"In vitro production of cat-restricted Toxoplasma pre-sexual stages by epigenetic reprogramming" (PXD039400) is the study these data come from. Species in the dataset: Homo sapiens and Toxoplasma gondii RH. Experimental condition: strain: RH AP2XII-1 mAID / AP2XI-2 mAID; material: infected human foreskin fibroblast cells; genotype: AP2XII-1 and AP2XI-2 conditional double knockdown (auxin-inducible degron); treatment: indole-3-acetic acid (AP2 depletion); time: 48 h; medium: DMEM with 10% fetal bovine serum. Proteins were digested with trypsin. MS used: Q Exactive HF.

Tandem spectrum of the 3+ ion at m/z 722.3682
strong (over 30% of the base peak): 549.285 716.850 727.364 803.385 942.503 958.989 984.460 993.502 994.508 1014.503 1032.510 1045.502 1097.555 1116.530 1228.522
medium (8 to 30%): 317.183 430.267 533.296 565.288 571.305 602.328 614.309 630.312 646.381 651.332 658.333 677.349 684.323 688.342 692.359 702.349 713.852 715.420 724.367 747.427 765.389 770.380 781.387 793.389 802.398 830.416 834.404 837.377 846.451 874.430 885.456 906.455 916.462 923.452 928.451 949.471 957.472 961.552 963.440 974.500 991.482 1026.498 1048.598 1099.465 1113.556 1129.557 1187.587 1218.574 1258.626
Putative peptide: IAALEHSM[+15.9949]M[+15.9949]TSTLTLKEEK (prob. 90%)
Chemical formula: C91H157N23O33S2
Precursor mass error: +3.3 ppm
Explained intensity: 13%
Cleavages seen: 7 of 18
From protein: Brf1p family coiled coil protein (BN1205_023200, B9PGI8)
Position in protein: 131-149
Species: Toxoplasma gondii
Measured neutral mass: 2164.083 Da
Residues the ladder does not order: A2-E5, H6-T10, T12-L13, K16-K19
Peak identities:
* 533.296 = y4
* 646.381 = y5
* 713.852 = y12-17^2
* 747.427 = y6
* 834.404 = y14^2
* 961.552 = y8
* 994.508 = y18-64^2
* 1026.498 = y18^2
* 1048.598 = y9